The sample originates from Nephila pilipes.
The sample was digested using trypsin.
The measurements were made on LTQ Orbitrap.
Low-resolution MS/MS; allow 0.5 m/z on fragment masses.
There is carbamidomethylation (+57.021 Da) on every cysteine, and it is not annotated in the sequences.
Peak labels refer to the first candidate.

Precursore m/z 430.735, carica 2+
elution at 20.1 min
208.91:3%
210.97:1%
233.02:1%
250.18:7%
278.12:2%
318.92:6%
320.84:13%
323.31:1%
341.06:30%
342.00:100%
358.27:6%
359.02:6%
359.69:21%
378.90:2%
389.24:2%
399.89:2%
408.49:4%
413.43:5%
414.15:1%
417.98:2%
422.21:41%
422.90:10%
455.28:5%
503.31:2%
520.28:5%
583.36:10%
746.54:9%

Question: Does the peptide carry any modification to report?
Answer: No.

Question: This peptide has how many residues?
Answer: It contains 7 residues.

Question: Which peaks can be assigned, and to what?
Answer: 250.18 a2; 278.12 b2; 341.06 y3; 389.24 b3-NH3; 422.21 precursor-H2O^2+; 455.28 y4; 520.28 b4; 583.36 y5; 746.54 y6

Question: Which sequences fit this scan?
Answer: NYKNPPK
Chance of being right: 99%